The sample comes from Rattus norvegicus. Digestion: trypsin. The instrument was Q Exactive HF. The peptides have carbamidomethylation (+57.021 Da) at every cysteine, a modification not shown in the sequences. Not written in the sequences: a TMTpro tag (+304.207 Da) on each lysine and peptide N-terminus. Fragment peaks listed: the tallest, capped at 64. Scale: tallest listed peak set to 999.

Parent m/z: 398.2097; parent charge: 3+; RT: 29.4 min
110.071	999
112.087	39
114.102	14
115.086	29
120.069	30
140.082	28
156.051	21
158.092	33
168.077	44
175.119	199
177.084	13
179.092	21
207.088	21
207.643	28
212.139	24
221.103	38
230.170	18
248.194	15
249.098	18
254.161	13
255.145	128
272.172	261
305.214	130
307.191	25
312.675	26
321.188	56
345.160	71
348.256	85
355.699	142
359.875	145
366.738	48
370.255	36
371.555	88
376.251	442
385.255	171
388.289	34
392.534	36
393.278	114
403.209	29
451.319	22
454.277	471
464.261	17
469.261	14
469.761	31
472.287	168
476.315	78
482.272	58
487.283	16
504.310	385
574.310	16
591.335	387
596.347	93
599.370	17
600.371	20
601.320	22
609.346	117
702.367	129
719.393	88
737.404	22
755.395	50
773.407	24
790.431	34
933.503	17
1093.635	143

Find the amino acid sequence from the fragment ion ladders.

The precursor appears at m/z 398.2097 with charge 3+; its neutral mass is 1191.607 Da.

We read the y series from the C-terminus, starting from water plus a proton (19.018):
y1 175.119: +156.101 = R
y2 272.172: +97.053 = P
y3 385.255: +113.083 = L/I
Remaining mass between the last y ion and MH+: 807.36 = an unresolved gap

The b series is read from the N-terminus and starts from a proton (1.007):
b1 376.251: +375.244 = A with the terminal +304.21
b2 504.310: +128.059 = Q

The complement of y 385.255 lies 304.06 from b 504.310: an unresolved gap

The steps fix AQ[304.06 Da]LPR, where a mass stands for residues that they leave open. Leu and Ile weigh the same, so both are written L.

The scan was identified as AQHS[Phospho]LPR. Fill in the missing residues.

304.06 = HS[Phospho] (calculated 304.057)
Calculated mass 1191.609 Da; observed 1191.607 Da.

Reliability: 99%
Interpreted peaks: 110.071 (imm H); 112.087 (imm R-NH3); 158.092 (y1-NH3); 175.119 (y1); 254.161 (y2-H2O); 255.145 (y2-NH3); 272.172 (y2); 305.214 (cleaved tag); 312.675 (b3-NH3^2); 321.188 (b3^2); 345.160 (y5^2); 348.256 (a1); 355.699 (b4-H3PO4^2); 376.251 (b1); 385.255 (y3); 392.534 (parent-NH3^3); 454.277 (y4-H3PO4); 476.315 (a2); 487.283 (b2-NH3); 504.310 (b2); 591.335 (y5-H3PO4); 719.393 (y6-H3PO4)